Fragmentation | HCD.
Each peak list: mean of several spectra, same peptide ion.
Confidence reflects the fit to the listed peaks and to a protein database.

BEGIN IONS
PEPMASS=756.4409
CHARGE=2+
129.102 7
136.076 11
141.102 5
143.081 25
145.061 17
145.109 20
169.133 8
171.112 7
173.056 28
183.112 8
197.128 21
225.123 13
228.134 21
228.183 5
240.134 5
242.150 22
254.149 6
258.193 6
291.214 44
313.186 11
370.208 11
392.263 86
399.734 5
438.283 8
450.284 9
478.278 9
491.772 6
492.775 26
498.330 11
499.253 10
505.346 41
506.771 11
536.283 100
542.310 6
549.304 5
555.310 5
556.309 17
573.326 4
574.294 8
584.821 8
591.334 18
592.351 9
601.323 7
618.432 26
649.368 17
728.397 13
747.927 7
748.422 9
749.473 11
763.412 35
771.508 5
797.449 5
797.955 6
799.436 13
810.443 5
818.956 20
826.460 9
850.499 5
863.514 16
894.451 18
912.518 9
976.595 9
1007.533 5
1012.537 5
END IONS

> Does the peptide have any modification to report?
Yes, this peptide has an iTRAQ 4-plex tag on the N-terminus and an iTRAQ 4-plex tag on K10.

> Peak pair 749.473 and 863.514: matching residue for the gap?
A gap of 114.041 fits asparagine (N), residue mass 114.043.

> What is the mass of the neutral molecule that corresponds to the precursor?
The calculation (m/z − 1.00728) × 2 returns 1510.867 Da.

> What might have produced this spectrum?
  (itraq4)-LYDLNMLITK(itraq4) (prob. 99%)

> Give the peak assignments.
536.283 (b3); 392.263 (y2); 291.214 (y1); 505.346 (y3); 763.412 (b5); 618.432 (y4); 228.134 (LN internal); 145.109 (cleaved tag); 894.451 (b6); 649.368 (b4); 863.514 (y6); 749.473 (y5); 136.076 (imm Y); 976.595 (y7); 748.422 (precursor-NH3 2+ M+1); 747.927 (precursor-NH3 2+); 258.193 (b1); 1007.533 (b7)